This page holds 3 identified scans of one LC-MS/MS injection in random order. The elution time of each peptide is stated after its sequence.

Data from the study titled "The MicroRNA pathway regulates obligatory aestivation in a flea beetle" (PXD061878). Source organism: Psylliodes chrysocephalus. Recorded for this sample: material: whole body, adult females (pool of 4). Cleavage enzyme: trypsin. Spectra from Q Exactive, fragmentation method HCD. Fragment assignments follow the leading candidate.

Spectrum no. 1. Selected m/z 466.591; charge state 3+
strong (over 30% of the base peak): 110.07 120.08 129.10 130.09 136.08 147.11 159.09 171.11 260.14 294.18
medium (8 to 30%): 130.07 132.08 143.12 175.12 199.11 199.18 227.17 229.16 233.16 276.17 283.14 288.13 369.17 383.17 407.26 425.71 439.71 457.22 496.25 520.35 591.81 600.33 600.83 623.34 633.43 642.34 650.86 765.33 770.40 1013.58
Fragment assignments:
- y1, 147.11
- y2, 294.18
- y3, 407.26
- y4, 520.35
- y5, 633.43
- y8, 1013.58
- y9^2, 600.33
- y10^2, 650.86
- b2, 199.11
- b6, 765.33
- b6^2, 383.17
- b7^2, 439.71
- b8^2, 496.25
- y1-H2O, 129.10
- y1-NH3, 130.09
- y2-H2O, 276.17
- y9-NH3^2, 591.81
- y10-NH3^2, 642.34
- a2, 171.11
- int(LL-CO), 199.18
- int(LL), 227.17
- int(TW-CO), 260.14
- int(TW), 288.13
- Imm-H, 110.07
- Imm-F, 120.08
- Imm-W, 159.09
- y9^2 iso1, 600.83
Sequence: PTWENHLLIFK, 0.99
tR = 48.5 min

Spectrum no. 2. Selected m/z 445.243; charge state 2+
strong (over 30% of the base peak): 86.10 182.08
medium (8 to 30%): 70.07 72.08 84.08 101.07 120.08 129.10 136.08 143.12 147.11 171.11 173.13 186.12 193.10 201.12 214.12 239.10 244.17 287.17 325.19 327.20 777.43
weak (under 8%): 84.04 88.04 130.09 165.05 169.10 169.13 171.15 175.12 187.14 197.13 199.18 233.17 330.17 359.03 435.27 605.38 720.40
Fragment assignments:
- y1, 182.08
- y2, 239.10
- b2, 214.12
- b3, 327.20
- a2, 186.12
- int(PV-CO), 169.13
- int(PV), 197.13
- int(PVQ), 325.19
- Imm-P, 70.07
- Imm-V, 72.08
- Imm-Q-NH3, 84.04
- Imm-L/I, 86.10
- Imm-Q, 101.07
- Imm-Y, 136.08
Sequence: NVLPVQGY, 0.90
tR = 48.7 min

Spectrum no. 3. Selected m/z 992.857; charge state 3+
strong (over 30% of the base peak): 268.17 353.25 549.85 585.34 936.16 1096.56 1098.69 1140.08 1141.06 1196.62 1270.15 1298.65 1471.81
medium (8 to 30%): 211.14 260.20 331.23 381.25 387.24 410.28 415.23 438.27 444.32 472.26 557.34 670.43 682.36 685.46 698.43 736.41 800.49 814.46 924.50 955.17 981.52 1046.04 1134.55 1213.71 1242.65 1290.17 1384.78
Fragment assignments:
- y2, 260.20
- y3, 331.23
- y4, 444.32
- y6, 685.46
- y7, 800.49
- y10, 1098.69
- y10^2, 549.85
- y11, 1213.71
- y13, 1384.78
- y14, 1471.81
- y14^2, 736.41
- y18^2, 981.52
- y19^2, 1046.04
- y20^2, 1096.56
- y21^2, 1140.08
- y22^2, 1196.62
- y23^2, 1270.15
- y24^2, 1298.65
- y26^3, 936.16
- y27^3, 955.17
- b3, 268.17
- b4, 381.25
- b5, 438.27
- b6, 585.34
- b7, 698.43
- y24-NH3^2, 1290.17
- a4, 353.25
- a5, 410.28
- a7, 670.43
- int(PL), 211.14
- int(PLGF), 415.23
Sequence: LGPLGFLSTEDEFVSGNN[+0.9840]GIKDQILALK, 0.98
tR = 81.6 min